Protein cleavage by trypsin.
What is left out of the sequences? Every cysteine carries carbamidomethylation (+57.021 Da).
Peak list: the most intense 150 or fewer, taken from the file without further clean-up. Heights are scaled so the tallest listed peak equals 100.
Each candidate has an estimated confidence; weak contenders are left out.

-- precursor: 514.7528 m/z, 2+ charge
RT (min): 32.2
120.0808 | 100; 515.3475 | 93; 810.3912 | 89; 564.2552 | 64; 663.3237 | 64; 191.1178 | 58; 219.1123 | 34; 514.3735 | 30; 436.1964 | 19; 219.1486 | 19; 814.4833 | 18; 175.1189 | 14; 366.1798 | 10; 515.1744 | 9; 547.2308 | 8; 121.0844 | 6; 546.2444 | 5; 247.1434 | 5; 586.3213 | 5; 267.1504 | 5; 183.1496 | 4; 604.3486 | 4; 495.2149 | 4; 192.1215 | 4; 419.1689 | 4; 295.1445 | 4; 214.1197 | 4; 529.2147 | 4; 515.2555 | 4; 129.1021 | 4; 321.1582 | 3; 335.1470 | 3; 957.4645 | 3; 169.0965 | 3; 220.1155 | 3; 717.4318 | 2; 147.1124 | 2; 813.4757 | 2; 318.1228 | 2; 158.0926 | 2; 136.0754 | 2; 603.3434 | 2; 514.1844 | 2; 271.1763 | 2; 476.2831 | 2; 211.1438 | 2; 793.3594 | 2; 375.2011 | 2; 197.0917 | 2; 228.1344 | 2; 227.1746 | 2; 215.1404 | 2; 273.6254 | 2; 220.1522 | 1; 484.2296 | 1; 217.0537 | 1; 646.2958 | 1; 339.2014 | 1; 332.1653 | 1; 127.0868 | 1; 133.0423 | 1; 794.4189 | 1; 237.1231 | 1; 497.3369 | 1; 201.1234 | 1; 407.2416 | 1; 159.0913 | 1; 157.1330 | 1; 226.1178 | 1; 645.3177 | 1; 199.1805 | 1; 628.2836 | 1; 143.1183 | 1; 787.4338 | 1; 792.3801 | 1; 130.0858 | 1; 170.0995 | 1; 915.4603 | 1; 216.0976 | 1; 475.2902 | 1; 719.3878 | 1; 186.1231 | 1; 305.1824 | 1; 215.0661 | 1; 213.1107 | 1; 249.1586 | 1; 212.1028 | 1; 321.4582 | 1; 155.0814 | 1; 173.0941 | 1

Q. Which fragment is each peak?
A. y1 175.1189 | y2 335.1470 | y3 436.1964 | y4 564.2552 | y5 663.3237 | y5(2+) 332.1653 | y6 810.3912 | y7 957.4645 | b2 219.1123 | b3 366.1798 | y1-NH3 158.0926 | y2-NH3 318.1228 | y3-NH3 419.1689 | y4-H2O 546.2444 | y4-NH3 547.2308 | y4-H2O(2+) 273.6254 | y5-H2O 645.3177 | y5-NH3 646.2958 | y6-H2O 792.3801 | y6-NH3 793.3594 | a2 191.1178 | int. FV-CO 219.1486 | int. VQ 228.1344 | int. FV 247.1434 | int. FF-CO 267.1504 | int. FF 295.1445 | int. FVQ 375.2011 | F immonium 120.0808 | C(cam) immonium 133.0423 | F immonium+i 121.0844 | a2+i 192.1215 | b2+i 220.1155 | int. FV-CO+i 220.1522

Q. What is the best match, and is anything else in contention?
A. AFFVQTCR
Confidence: confident

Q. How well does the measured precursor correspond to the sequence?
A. m/z calculated: 514.7527. Resulting error: +0.1 ppm.